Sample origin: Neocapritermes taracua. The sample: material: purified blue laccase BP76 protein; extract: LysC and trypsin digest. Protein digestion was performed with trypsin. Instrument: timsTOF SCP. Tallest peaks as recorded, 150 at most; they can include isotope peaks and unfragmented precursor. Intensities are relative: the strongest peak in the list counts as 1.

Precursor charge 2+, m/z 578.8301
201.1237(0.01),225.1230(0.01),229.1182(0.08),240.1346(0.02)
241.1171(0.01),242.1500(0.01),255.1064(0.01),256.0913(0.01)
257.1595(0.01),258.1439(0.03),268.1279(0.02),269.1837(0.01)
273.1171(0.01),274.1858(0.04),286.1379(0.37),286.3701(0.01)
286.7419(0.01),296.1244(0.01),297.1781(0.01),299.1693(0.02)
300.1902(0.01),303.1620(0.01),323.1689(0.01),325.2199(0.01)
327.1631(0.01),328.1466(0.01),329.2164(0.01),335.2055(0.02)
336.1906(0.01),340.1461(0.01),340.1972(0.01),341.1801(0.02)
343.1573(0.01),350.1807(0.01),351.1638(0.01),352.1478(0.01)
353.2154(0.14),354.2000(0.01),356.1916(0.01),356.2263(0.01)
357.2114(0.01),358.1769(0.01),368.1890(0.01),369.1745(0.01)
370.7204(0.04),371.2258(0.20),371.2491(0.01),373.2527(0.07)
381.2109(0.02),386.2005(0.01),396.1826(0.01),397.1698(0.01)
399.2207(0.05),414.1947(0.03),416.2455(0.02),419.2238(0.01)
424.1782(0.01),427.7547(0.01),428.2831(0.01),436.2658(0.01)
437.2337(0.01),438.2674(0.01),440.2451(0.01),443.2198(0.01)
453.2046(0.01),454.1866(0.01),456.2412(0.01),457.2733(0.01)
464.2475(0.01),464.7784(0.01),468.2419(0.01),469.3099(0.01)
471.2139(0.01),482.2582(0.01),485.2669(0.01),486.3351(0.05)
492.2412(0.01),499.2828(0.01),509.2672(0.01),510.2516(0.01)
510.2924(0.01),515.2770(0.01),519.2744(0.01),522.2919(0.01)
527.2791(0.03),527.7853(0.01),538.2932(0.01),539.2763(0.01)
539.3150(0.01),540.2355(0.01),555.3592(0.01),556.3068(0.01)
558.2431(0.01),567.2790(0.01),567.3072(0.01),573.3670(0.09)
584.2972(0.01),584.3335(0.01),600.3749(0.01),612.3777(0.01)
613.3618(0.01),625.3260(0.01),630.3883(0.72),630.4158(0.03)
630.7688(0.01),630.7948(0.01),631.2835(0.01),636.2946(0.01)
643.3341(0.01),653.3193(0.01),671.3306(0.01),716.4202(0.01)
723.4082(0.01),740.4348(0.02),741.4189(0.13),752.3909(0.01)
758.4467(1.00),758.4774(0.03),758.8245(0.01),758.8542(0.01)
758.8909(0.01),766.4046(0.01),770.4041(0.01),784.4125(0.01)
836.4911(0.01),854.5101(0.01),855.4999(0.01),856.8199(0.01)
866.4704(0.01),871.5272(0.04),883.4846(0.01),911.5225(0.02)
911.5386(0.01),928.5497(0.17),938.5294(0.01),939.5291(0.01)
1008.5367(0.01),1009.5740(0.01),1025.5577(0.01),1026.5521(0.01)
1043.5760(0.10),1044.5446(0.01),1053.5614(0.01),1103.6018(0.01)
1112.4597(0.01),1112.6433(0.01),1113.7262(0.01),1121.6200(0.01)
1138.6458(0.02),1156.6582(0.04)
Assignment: LDGIQGSIVVR (confident, 99%)
Modified residues: none | Chemical formula: C50H89N15O16 | Theoretical neutral mass: 1155.6612 Da | Bonds covered: 9 of 10 | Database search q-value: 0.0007
Ions assigned:
201.1237 → a2
229.1182 → b2
242.1500 → internal-IQ
255.1064 → internal-QGS-H2O
257.1595 → y2-NH3
258.1439 → a3
268.1279 → b3-H2O
273.1171 → internal-QGS
274.1858 → y2
286.1379 → b3
299.1693 → internal-GIQ
300.1902 → internal-SIV
356.1916 → internal-GIQG
356.2263 → y3-NH3
357.2114 → internal-GSIV
370.7204 → y7-H2O(2+)
371.2258 → a4
373.2527 → y3
381.2109 → b4-H2O
386.2005 → internal-IQGS
399.2207 → b4
414.1947 → internal-DGIQ
427.7547 → y8-NH3(2+)
436.2658 → y8(2+)
464.7784 → y9(2+)
469.3099 → y4-NH3
486.3351 → y4
499.2828 → a5
509.2672 → b5-H2O
510.2516 → b5-NH3
522.2919 → y10(2+)
527.2791 → b5
555.3592 → y5-H2O
556.3068 → a6
573.3670 → y5
584.2972 → b6
612.3777 → y6-H2O
613.3618 → y6-NH3
630.3883 → y6
643.3341 → a7
653.3193 → b7-H2O
671.3306 → b7
740.4348 → y7-H2O
741.4189 → y7-NH3
758.4467 → y7
766.4046 → b8-H2O
784.4125 → b8
854.5101 → y8-NH3
871.5272 → y8
883.4846 → b9
911.5225 → y9-NH3
928.5497 → y9
1025.5577 → y10-H2O
1026.5521 → y10-NH3
1043.5760 → y10
1156.6582 → prec